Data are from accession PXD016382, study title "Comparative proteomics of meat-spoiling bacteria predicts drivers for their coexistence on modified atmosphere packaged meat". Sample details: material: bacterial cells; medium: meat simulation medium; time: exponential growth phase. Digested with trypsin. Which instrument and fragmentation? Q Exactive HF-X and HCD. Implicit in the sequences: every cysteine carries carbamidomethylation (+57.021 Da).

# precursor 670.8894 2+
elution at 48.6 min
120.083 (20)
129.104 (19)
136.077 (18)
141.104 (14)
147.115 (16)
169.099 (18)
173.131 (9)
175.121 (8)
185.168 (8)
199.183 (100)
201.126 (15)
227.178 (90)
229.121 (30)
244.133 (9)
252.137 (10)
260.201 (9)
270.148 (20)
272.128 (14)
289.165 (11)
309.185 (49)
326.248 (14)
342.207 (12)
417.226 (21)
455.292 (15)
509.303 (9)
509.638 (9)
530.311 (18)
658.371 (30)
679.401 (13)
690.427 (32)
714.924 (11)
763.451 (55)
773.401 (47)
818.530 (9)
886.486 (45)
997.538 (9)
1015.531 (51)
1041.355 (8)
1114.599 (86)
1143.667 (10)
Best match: IIVELDQIQNR [99%]
PTMs: none | Chemical formula: C58H101N17O19 | Error: +13.6 ppm | Share of listed intensity explained: 60% | Backbone bonds with an ion: 9 of 10 | Protein match: DNA repair protein RecN (recN, A0AAW9JNX6) | Species: Carnobacterium maltaromaticum | Observed mass: 1339.764 Da
Fragment matches:
175.121,y1
199.183,a2
201.126,internal-VE-CO
227.178,b2
229.121,internal-VE
289.165,y2
326.248,b3
342.207,internal-IVE
417.226,y3
455.292,b4
530.311,y4
658.371,y5
773.401,y6
886.486,y7
1015.531,y8
1114.599,y9